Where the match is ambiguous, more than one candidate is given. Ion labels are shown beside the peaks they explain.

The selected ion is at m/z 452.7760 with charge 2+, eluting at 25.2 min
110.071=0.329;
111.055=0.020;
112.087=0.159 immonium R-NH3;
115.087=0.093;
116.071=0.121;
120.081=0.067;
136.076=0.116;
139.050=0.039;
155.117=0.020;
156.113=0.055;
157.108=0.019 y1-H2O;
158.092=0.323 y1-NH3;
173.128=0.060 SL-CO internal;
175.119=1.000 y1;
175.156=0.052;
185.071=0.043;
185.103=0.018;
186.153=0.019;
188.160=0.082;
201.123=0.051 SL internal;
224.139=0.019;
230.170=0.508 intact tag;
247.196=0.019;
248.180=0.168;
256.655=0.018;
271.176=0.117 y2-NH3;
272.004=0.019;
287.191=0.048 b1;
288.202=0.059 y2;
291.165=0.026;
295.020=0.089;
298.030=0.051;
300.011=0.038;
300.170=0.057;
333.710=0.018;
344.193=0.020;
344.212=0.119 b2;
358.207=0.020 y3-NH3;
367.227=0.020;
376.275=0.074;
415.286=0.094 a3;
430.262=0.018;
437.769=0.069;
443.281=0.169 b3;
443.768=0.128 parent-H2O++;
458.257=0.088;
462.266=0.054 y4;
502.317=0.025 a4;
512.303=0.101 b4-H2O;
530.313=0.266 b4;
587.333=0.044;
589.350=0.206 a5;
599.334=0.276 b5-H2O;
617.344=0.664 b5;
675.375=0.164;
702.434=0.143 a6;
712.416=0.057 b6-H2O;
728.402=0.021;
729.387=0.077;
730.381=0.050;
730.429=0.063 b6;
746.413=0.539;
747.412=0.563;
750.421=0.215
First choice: (+229.16)-GGVSSLR
Confidence in the match: near certain
Other contenders: none
Theoretical neutral mass: 903.5341 Da
Mass error: +3.7 ppm
Matched intensity: 57%
Cleavages seen: 6 of 6
Species: Homo sapiens
Order not shown by the fragments: none

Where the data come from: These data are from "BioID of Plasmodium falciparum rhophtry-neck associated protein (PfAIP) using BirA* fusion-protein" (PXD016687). Species sampled: Plasmodium falciparum. enzyme=trypsin.